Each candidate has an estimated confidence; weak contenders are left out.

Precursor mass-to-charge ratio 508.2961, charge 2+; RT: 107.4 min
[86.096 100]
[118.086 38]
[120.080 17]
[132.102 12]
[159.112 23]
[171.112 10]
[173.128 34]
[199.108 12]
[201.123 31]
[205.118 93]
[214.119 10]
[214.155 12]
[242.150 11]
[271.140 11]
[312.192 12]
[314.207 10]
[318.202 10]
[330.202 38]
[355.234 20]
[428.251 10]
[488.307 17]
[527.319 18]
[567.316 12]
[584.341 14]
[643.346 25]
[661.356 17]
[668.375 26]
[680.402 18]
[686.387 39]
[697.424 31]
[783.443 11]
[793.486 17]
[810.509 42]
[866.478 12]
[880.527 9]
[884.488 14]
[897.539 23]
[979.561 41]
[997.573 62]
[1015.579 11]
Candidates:
1) QLLPSFPTL (confidence 0.99)
Mods: none
Intensity explained: 39%
Bonds covered: 5 of 8
Protein match: Kinase suppressor of Ras 1 (KSR1, Q8IVT5)
Position in protein: 298-306
Species: Homo sapiens
Precursor neutral mass: 1014.578 Da
Peaks accounted for:
* 86.096 = L/I immonium
* 120.080 = F immonium
* 132.102 = y1
* 214.155 = a2
* 242.150 = b2
* 312.192 = y3-H2O
* 330.202 = y3
* 355.234 = b3
* 643.346 = y6-H2O
* 661.356 = y6
* 668.375 = b6-H2O
* 686.387 = b6
* 783.443 = b7
* 866.478 = b8-H2O
* 884.488 = b8
* 1015.579 = precursor

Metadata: Source organism: Homo sapiens. Prep note: protease digestion skipped. Spectra from Orbitrap Fusion.